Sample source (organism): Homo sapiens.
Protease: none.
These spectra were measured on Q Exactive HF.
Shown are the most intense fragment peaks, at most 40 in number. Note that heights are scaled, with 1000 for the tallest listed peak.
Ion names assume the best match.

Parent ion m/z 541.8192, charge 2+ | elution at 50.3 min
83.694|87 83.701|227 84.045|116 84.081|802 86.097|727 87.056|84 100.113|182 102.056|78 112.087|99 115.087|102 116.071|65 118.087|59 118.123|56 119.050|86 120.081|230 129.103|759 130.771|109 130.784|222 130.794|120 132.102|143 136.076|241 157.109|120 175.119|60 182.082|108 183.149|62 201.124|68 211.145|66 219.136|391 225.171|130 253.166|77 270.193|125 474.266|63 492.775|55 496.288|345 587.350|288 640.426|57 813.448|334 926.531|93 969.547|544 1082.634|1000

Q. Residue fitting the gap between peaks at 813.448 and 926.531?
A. For a gap of 113.083, the match is leucine or isoleucine (L/I), with residue mass 113.084.

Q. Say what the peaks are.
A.
| m/z | ion |
|---|---|
| 1082.634 | precursor |
| 86.097 | Imm-L/I |
| 496.288 | b4 |
| 813.448 | y7 |
| 587.350 | y5 |
| 132.102 | y1 |
| 270.193 | b2 |
| 84.045 | Imm-E-18 |
| 112.087 | Imm-R-17 |
| 926.531 | y8 |
| 102.056 | Imm-E |
| 253.166 | b2-17 |

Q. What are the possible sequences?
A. RLPEPTTRL [confident]

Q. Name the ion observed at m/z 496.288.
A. You are looking at b4 at m/z 496.288, which corresponds to the first 4 residues (RLPE), charge 1+.